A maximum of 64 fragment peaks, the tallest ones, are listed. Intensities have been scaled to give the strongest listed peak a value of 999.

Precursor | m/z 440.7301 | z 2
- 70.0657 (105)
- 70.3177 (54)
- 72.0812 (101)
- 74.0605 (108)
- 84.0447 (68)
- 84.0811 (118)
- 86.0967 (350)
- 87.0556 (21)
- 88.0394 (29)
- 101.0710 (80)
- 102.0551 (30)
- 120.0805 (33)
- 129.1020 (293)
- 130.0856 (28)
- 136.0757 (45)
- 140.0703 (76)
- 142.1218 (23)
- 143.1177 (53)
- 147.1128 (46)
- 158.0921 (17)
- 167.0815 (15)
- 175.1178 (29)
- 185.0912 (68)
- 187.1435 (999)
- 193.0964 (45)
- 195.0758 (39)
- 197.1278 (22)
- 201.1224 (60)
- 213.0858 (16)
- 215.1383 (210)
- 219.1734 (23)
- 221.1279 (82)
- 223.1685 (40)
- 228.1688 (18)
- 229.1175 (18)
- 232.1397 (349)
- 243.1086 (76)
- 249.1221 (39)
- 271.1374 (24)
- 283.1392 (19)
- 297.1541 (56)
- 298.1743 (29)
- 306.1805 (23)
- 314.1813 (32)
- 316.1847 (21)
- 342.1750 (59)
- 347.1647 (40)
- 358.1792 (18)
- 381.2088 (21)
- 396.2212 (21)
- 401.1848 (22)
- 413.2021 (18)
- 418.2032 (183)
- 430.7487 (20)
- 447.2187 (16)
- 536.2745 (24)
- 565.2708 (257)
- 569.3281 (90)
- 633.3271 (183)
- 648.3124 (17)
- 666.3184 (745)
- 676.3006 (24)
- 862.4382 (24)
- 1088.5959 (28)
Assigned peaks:
ion	m/z
y1 +R	175.1178
y2 +G	232.1397
y3 +D	347.1647
y4 +A	418.2032
y5 +F	565.2708
y5 2+	283.1392
y6 +T	666.3184
b2 +TL	215.1383
b3 +T	316.1847
y1-NH3	158.0921
y6-H2O	648.3124
b2-H2O	197.1278
b3-H2O	298.1743
a1	74.0605
a2	187.1435
internal TF-CO	221.1279
internal TF	249.1221
Imm-L/I	86.0967
Imm-D	88.0394
Imm-F	120.0805
Plausible peptides:
  TLTFADGR	firm, 99%
Mods: none | Theoretical neutral mass: 879.4450 Da | Matched intensity: 61% | Backbone bonds with an ion: 6 of 7 | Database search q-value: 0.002 | From protein: Gliding motility-associated C-terminal domain-containing protein (SAMN05444388_102510, A0A1M5JFP3) | Location: 764-771 | Taxon: Flavobacterium johnsoniae | Termini: one end was not made by the enzyme

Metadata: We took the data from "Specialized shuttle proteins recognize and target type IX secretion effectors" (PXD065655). The sample is from Flavobacterium johnsoniae. Sample details: strain: CJ1827 (streptomycin-resistant derivative of ATCC 17061); material: cell lysate; medium: Casitone Yeast Extract (CYE); extract: anti-GFP co-immunoprecipitation after DSSO cross-linking. For digestion, trypsin was used. MS instrument: Q Exactive Plus. Fragments with a clear isotope pattern were recalculated as singly charged ions.